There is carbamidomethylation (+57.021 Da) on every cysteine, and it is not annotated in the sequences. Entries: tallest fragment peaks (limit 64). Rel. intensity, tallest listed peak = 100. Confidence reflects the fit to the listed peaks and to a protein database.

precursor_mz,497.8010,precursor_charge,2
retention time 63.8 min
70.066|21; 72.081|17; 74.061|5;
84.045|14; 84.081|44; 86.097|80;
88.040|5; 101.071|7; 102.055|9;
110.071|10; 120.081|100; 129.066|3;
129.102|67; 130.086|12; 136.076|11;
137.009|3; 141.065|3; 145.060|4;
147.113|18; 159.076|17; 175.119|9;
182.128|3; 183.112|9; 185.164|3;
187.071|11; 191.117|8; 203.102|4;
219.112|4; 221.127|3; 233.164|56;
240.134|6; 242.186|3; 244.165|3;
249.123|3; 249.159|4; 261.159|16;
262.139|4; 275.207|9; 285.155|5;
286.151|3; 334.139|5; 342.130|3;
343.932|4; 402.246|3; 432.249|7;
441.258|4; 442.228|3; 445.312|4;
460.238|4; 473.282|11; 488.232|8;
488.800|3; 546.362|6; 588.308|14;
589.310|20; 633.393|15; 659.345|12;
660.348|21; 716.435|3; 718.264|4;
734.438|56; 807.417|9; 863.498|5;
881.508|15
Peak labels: 147.11: y1, 275.21: y2, 445.31: y4, 546.36: y5, 633.39: y6, 734.44: y7, 881.51: y8, 441.26: y8 2+, 261.16: b2, 129.10: y1-H2O, 130.09: y1-NH3, 716.44: y7-H2O, 863.50: y8-H2O, 432.25: y8-H2O 2+, 233.16: a2, 141.07: TG-H2O internal, 159.08: TG internal, 221.13: FT-CO internal, 242.19: LK internal, 249.12: FT internal, 74.06: immonium T, 84.08: immonium K-NH3, 86.10: immonium L/I, 120.08: immonium F
Top hit: LFTSTGLKK
Estimated confidence: 0.99
Modifications: none | Calculated mass: 993.5859 Da | Share of listed intensity explained: 64% | Bond coverage: 7 of 8 | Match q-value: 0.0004 | Stretches of unproven order: G6-L7
Probable co-eluting peptide: DAFADAVQR/2 at m/z 496.74, with 175.12: y1, 187.07: b2, 334.14: b3, 402.25: y3, 473.28: y4, 588.31: y5, 659.35: y6

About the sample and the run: Species in the dataset: Macaca mulatta and Rattus norvegicus. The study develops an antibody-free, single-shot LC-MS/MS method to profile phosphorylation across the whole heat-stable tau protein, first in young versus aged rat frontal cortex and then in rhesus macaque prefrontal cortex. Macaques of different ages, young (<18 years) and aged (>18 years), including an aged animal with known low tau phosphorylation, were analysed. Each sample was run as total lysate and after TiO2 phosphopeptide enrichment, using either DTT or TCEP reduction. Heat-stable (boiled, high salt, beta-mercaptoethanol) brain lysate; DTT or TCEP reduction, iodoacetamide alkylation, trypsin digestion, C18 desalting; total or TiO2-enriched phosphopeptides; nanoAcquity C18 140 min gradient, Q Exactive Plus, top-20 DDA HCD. Proteins were subjected to digestion with trypsin.